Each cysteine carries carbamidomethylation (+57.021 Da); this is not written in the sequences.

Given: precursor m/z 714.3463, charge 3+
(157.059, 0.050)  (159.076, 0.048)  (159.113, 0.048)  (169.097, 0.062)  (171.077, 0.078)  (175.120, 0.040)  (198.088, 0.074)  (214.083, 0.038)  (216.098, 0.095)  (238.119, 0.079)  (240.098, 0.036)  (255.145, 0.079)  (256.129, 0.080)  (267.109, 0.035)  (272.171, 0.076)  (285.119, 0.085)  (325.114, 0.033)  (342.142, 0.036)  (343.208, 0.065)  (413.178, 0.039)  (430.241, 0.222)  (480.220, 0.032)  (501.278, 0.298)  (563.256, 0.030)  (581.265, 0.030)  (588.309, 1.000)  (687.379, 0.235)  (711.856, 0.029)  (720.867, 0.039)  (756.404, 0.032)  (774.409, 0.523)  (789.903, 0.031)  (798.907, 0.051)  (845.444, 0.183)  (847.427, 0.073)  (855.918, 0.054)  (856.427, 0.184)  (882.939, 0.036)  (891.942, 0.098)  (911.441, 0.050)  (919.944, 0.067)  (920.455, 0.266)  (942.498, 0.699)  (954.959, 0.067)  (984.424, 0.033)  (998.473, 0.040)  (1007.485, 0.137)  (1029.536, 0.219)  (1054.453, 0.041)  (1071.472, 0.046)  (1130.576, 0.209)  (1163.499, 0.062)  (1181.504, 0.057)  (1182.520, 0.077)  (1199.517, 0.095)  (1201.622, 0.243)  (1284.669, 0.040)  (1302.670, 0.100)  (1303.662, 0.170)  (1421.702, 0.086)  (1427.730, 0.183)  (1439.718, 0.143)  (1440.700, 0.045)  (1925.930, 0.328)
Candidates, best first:
  GASSGAN[+0.9840]GVHTATSPASVSASAPR: 0.50
Precursor neutral mass: 2140.017 Da
Matched peaks: 159.076: AS internal, 169.097: PA internal, 175.120: y_1, 198.088: b_3-H2O, 216.098: b_3, 238.119: SPA-H2O internal, 255.145: y_2-NH3, 256.129: SPA internal, 272.171: y_2, 285.119: b_4-H2O, 342.142: b_5-H2O, 343.208: y_3, 413.178: b_6-H2O, 430.241: y_4, 501.278: y_5, 588.309: y_6, 687.379: y_7, 711.856: y_15-NH3(2+), 756.404: y_8-H2O, 774.409: y_8, 789.903: y_17-NH3(2+), 845.444: y_9, 855.918: y_18(2+), 882.939: y_19-NH3(2+), 911.441: y_20-NH3(2+), 919.944: y_20(2+), 942.498: y_10, 954.959: y_21-NH3(2+), 998.473: y_22-NH3(2+), 1029.536: y_11, 1130.576: y_12, 1181.504: b_14-H2O, 1199.517: b_14, 1201.622: y_13, 1284.669: y_14-H2O, 1302.670: y_14, 1421.702: y_15-H2O, 1439.718: y_15, 1925.930: y_21

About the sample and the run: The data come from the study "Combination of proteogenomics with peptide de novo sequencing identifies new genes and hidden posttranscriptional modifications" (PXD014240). The biological source of the sample is Sordaria macrospora. Sample conditions: strain: R19027 (wild type); genotype: wild type; genome: PRJNA391581; material: mycelium; time: 7 days; medium: BMM liquid medium; method: trypsin digestion, pH 8. The protease used was trypsin.